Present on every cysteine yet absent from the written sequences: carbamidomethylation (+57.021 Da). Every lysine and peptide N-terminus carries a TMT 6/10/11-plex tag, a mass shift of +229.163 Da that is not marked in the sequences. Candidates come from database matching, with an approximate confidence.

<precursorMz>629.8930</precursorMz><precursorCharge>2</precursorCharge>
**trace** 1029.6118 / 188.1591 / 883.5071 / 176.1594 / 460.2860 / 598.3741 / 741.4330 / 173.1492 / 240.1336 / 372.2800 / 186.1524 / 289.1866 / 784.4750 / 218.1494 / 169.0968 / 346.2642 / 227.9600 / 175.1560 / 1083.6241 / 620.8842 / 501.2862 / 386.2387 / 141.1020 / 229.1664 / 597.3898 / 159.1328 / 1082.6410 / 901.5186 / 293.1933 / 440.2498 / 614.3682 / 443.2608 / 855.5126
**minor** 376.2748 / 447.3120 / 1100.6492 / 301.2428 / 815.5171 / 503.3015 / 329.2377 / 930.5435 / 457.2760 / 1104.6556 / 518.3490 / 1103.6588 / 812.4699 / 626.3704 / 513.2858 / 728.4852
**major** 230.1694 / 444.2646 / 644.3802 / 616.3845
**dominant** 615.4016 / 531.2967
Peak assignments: y4 615.4016, b3 531.2967, cleaved tag 230.1694, b2 444.2646, b4 644.3802, a4 616.3845, y1 376.2748, y2 447.3120, a1 301.2428, y6 815.5171, a3 503.3015, b1 329.2377, y7 930.5435, y3 518.3490, b6 812.4699, b4-18 626.3704, b3-18 513.2858, y5 728.4852, b7 883.5071, y4-17 598.3741, b5 741.4330, internal PAA 240.1336, a6 784.4750, internal PA 169.0968, p-18^2 620.8842, internal PA-28 141.1020, y4-18 597.3898, a7 855.5126
Proposed sequence: VDSIPAAK [near certain, 99%]
PTMs: only the fixed ones; Molecular formula: C51[13C]8H101N11[15N]2O16; Mass error: +1.3 ppm; Protein: Large ribosomal subunit protein eL20 (RpL18A, P41093); Protein positions: 129-136; Species: Drosophila melanogaster; Measured neutral mass: 1257.771 Da

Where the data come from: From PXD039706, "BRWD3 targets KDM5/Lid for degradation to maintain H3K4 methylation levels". Organism: Drosophila melanogaster. The sample: material: embryos; time: 18-24 h after egg laying; extract: anti-HA immunoprecipitation; mixed conditions: BRWD3-HA IP and Oregon-R control IP, 3 replicates each. Cleavage enzyme: trypsin. The mass spectrometer used was Orbitrap Fusion, with HCD as the fragmentation method.